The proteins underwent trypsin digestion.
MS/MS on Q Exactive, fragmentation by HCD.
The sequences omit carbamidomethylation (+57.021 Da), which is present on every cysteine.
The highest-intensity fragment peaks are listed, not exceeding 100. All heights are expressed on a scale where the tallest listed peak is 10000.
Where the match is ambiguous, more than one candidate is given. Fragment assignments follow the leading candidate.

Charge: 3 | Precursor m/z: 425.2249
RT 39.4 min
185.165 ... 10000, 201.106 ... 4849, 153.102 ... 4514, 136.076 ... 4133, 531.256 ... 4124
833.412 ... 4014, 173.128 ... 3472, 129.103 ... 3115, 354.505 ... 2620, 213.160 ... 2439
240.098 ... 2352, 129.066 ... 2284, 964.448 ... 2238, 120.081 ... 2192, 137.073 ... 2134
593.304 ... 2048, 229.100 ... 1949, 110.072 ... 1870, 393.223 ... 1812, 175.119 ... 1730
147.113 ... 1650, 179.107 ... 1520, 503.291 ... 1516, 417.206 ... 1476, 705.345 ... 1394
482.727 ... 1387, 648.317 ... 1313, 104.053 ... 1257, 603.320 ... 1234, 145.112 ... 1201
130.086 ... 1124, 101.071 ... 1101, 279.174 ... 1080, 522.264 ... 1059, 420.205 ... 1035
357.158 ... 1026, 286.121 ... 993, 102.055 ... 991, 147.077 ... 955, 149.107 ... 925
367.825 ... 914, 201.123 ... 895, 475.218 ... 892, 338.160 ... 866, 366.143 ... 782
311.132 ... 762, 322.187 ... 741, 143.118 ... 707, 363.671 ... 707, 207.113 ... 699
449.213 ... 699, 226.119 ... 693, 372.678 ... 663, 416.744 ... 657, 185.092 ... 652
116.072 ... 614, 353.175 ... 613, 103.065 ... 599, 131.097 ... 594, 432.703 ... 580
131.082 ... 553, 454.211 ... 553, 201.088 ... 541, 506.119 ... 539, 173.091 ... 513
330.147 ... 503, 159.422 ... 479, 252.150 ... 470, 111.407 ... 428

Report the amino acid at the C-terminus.
The residue is lysine (K).

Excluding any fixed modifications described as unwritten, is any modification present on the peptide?
No, nothing to report.

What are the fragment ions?
147.11 is y1 | 503.29 is y5 | 252.15 is y5++ | 705.35 is y7 | 353.18 is y7++ | 833.41 is y9 | 417.21 is y9++ | 964.45 is y10 | 482.73 is y10++ | 531.26 is y11++ | 354.51 is y11+++ | 213.16 is b2 | 129.10 is y1-H2O | 130.09 is y1-NH3 | 185.17 is a2 | 286.12 is internal PMG | 357.16 is internal PMGA | 104.05 is imm M

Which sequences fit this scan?
VIPMGASDGGNKK
Conf.: secure, 99%